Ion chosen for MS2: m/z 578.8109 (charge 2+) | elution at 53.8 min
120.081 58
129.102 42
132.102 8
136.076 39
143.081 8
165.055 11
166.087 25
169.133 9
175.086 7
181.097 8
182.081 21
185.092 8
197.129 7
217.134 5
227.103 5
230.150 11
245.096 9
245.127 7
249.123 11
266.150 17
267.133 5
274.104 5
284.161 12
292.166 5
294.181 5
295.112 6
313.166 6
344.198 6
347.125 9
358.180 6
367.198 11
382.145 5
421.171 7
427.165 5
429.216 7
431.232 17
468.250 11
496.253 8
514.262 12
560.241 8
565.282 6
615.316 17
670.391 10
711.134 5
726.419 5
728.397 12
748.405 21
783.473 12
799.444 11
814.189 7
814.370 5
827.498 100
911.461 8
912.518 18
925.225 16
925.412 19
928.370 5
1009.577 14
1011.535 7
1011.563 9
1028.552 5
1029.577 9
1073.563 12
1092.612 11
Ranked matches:
1) M(ox)PLAIFTKGY (confidence 0.99)
Calculated monoisotopic mass: 1155.5998 Da; Error: +6.4 ppm; Protein match: Late secretory pathway protein AVL9 homolog (AVL9, Q8NBF6); Taxon: Homo sapiens
Peak labels: 120.081: imm F | 136.076: imm Y | 181.097: b_2-CH4SO | 182.081: y_1 | 245.096: b_2 | 294.181: b_3-CH4SO | 358.180: b_3 | 367.198: y_3 | 429.216: b_4 | 468.250: y_4 | 615.316: y_5 | 726.419: b_7-CH4SO | 728.397: y_6 | 799.444: y_7 | 912.518: y_8 | 1009.577: y_9

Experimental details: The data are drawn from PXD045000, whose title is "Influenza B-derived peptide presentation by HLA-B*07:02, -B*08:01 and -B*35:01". Derived from Homo sapiens. Experimental condition: strain: C1R.B*35:01; material: B-lymphoblastoid cells; genotype: transfected with HLA-B*35:01; treatment: uninfected; extract: HLA class I peptides immunopurified with W6/32 antibody; fraction: pool 3. Digestion enzyme: none used. The measurements were made on Q Exactive.